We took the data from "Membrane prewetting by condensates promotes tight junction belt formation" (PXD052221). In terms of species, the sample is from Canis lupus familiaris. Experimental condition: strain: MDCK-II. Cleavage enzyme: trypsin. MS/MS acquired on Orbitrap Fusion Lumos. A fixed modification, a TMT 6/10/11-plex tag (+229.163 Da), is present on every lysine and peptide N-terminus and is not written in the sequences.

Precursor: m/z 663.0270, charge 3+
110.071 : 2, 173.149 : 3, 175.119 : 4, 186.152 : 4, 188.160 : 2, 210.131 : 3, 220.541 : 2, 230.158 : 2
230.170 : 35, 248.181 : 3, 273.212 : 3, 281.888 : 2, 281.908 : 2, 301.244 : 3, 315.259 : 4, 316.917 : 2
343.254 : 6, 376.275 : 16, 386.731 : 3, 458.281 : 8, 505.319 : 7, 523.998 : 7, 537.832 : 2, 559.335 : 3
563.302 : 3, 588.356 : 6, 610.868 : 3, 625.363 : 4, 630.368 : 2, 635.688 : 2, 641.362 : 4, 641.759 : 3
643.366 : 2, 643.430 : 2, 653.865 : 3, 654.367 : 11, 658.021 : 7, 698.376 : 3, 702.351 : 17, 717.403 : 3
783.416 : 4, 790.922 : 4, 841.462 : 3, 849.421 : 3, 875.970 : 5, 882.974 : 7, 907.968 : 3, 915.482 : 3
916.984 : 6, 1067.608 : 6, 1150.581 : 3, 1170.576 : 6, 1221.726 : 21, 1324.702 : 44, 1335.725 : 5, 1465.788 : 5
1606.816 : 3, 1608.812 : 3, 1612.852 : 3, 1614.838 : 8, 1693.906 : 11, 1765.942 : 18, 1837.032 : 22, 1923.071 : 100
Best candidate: LDEDFKEM[+15.9949]EK (0.90)
Monoisotopic mass: 1986.0588 Da
Mass error: +0.2 ppm
Intensity explained: 28%
Bonds covered: 7 of 9
Observed mass: 1986.059 Da
Order not fixed by the main ion series: E3-D4, K6-E7
Peak assignments: cleaved tag = 230.170; a1 = 315.259; b1 = 343.254; y1 = 376.275; b2 = 458.281; y2 = 505.319; a3 = 559.335; y3-CH4SO = 588.356; y6++ = 643.366; b4 = 702.351; y4-CH4SO = 717.403; b5 = 849.421; y6-CH4SO = 1221.726; b7 = 1335.725; y8-CH4SO = 1465.788